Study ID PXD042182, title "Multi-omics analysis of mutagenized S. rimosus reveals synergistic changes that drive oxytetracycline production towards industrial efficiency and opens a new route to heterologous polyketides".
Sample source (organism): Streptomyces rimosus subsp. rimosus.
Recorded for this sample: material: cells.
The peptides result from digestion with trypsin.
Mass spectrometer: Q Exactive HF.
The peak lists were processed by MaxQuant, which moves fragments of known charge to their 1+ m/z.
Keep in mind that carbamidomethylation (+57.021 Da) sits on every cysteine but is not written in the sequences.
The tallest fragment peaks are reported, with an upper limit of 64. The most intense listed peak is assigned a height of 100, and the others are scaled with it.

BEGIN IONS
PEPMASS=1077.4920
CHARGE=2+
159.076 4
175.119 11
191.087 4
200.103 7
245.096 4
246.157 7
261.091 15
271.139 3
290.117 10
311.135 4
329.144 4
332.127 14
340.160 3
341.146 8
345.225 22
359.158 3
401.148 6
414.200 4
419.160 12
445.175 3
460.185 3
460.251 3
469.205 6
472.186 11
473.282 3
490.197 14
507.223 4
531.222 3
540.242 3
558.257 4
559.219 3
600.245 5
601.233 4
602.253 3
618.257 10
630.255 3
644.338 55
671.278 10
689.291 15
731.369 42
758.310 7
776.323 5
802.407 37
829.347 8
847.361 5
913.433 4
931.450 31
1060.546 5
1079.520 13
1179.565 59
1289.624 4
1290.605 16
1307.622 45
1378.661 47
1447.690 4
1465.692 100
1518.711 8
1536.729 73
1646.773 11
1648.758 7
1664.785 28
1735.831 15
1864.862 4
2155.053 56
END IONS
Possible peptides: {"SAMEAQASAQTFEASPSDVAR": 0.99}
Modifications: none
Elemental formula: C88H140N26O35S
Theoretical neutral mass: 2152.9695 Da
Error: -0.0 ppm
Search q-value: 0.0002
Residues whose order the peaks leave open: S1-A2, T11-F12, P16-S17
Assignments: 159.076 is b2, 175.119 is y1, 200.103 is int. AQ, 246.157 is y2, 261.091 is int. ME, 271.139 is int. AQA, 290.117 is b3, 311.135 is int. EAQ-H2O, 329.144 is int. EAQ, 332.127 is int. AME, 345.225 is y3, 401.148 is b4-H2O, 419.160 is b4, 460.185 is int. MEAQ, 460.251 is y4, 472.186 is b5-H2O, 490.197 is b5, 600.245 is b6-H2O, 601.233 is b6-NH3, 618.257 is b6, 644.338 is y6, 671.278 is b7-H2O, 689.291 is b7, 731.369 is y7, 758.310 is b8-H2O, 776.323 is b8, 802.407 is y8, 829.347 is b9-H2O, 847.361 is b9, 913.433 is y9-H2O, 931.450 is y9, 1179.565 is y11, 1289.624 is y12-H2O, 1290.605 is y12-NH3, 1307.622 is y12, 1378.661 is y13, 1447.690 is y14-H2O, 1465.692 is y14, 1518.711 is y15-H2O, 1536.729 is y15, 1646.773 is y16-H2O, 1664.785 is y16, 1735.831 is y17, 1864.862 is y18